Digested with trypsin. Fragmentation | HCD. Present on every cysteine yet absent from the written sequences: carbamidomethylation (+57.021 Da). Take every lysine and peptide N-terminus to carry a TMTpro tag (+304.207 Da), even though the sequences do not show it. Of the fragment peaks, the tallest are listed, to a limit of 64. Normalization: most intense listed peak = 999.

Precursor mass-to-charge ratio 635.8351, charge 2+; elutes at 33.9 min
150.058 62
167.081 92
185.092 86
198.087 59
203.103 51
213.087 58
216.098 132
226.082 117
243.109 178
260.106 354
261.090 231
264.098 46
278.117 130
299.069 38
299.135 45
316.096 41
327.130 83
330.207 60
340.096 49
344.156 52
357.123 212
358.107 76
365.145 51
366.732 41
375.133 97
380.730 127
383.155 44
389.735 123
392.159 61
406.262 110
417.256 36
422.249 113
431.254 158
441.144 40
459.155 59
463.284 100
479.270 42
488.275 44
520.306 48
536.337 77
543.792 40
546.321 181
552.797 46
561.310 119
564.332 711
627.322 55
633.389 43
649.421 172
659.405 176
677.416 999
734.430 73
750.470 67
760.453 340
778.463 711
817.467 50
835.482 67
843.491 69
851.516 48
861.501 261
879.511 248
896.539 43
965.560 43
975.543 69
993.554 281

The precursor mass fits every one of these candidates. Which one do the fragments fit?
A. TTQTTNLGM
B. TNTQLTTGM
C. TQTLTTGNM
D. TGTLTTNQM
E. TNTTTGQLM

D.

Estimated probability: 99%
Fragment matches:
ion	m/z
y1	150.06
internal TT-H2O	185.09
internal TN-H2O	198.09
internal TT	203.10
internal TN	216.10
internal NQ	243.11
y2-H2O	260.11
y2-NH3	261.09
y2	278.12
internal TNQ	344.16
y3-NH3	375.13
y3	392.16
b1	406.26
b2	463.28
a3	536.34
b3-H2O	546.32
b3	564.33
precursor-NH3++	627.32
a4	649.42
b4-H2O	659.41
b4	677.42
a5	750.47
b5-H2O	760.45
b5	778.46
a6	851.52
b6-H2O	861.50
b6	879.51
a7	965.56
b7-H2O	975.54
b7	993.55